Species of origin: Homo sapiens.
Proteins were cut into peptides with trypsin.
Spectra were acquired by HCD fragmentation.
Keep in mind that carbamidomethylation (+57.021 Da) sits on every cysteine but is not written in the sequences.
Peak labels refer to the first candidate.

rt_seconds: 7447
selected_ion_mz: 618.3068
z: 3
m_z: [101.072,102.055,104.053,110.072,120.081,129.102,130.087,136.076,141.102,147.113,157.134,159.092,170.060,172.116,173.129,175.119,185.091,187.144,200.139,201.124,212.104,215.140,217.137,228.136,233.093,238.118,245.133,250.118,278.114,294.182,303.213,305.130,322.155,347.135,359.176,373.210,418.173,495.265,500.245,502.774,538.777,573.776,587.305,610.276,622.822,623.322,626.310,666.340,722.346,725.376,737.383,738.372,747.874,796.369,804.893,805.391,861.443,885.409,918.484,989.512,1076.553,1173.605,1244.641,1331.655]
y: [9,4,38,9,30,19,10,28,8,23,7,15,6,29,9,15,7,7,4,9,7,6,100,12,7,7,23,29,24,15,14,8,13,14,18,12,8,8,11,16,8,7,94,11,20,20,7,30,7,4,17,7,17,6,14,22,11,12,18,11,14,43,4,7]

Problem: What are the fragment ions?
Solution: 217.137 is a2, 587.305 is y11^2+, 1173.605 is y11, 104.053 is imm. M, 666.340 is y13^2+, 250.118 is internal NY-CO, 136.076 is imm. Y, 278.114 is internal NY, 245.133 is b2, 147.113 is y1, 805.391 is y15^2+ isotope, 623.322 is y12^2+ isotope, 622.822 is y12^2+, 129.102 is y1-H2O, 359.176 is b3, 918.484 is y8, 747.874 is y14^2+, 804.893 is y15^2+, 303.213 is y2, 1076.553 is y10, 228.136 is internal LN, 989.512 is y9, 861.443 is y16^2+, 130.087 is y1-NH3, 495.265 is y9^2+, 538.777 is y10^2+, 185.091 is internal PS, 796.369 is y15-NH3^2+, 200.139 is internal LN-CO, 1244.641 is y12

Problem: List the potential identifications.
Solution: MLNYSAPSAGGCLLDRK
Probability: 99%

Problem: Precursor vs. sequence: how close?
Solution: The expected m/z is 618.3063, making the error +0.8 ppm.